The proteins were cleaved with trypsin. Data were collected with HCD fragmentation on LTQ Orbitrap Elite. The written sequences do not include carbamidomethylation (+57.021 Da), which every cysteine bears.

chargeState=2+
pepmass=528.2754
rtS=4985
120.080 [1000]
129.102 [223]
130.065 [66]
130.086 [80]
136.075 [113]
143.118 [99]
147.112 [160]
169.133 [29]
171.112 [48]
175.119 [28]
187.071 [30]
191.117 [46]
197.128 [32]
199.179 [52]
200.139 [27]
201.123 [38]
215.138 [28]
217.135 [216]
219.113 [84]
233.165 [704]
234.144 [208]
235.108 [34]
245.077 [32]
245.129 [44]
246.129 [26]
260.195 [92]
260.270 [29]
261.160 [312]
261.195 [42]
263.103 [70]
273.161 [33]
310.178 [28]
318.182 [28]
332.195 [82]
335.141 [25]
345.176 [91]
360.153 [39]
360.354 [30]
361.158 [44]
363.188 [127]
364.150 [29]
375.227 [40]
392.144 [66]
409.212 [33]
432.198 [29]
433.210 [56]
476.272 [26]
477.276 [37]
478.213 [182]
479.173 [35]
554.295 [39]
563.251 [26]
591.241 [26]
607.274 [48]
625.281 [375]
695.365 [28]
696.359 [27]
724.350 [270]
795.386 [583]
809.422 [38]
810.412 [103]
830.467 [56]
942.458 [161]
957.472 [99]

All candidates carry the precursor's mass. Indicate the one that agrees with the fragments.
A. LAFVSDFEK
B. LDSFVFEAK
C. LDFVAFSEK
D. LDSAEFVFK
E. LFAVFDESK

Answer: E
Matched b and y ions per candidate: 5 for A, 2 for B, 3 for C, 2 for D and 10 for E.

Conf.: 99%
Fragment ions:
- 120.080: F immonium
- 233.165: a2
- 795.386: y7
- 625.281: y5
- 261.160: b2
- 724.350: y6
- 129.102: y1-H2O
- 234.144: y2
- 478.213: y4
- 942.458: y8
- 147.112: y1
- 363.188: y3
- 143.118: int(AV-CO)
- 345.176: y3-H2O
- 219.113: int(FA)
- 332.195: b3
- 130.086: y1-NH3
- 263.103: int(FD)
- 392.144: int(FDE)
- 433.210: int(AVFD)
- 607.274: y5-H2O
- 171.112: int(AV)
- 191.117: int(FA-CO)
- 479.173: int(FDES)
- 235.108: int(FD-CO)
- 245.077: int(DE)
- 318.182: int(FAV)